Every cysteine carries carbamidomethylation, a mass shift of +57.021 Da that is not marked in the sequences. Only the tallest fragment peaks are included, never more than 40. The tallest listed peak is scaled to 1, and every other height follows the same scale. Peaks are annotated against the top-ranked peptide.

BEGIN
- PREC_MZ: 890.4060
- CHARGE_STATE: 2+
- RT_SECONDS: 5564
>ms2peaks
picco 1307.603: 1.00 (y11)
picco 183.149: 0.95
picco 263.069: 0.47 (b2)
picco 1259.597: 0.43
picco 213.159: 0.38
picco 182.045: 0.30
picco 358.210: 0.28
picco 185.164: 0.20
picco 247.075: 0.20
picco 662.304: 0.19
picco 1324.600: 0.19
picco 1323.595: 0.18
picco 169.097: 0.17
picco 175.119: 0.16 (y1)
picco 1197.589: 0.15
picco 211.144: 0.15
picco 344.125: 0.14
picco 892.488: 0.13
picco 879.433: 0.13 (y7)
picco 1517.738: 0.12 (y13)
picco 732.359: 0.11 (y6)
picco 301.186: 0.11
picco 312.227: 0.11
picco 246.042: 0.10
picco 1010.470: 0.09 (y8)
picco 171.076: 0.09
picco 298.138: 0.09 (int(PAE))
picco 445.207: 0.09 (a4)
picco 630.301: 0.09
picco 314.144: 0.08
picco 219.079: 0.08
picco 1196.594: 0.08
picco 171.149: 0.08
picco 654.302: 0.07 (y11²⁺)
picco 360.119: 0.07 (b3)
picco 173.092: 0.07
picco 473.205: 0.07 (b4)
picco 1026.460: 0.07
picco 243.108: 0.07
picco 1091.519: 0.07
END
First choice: DM[+15.9949]PIPAEMFTQQAER - 0.99
Monoisotopic mass: 1778.7968 Da
Explained intensity: 33%
Backbone bonds with an ion: 7 of 14
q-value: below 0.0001
Protein match: Trigger factor (tig, Q1LM61)
Residues: 344-358
Neutral mass: 1778.797 Da

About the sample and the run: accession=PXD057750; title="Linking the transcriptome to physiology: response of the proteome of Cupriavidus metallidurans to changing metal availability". Taxon: Cupriavidus metallidurans CH34. enzyme=trypsin. The mass spectrometer used was Orbitrap Exploris 480, with HCD as the fragmentation method.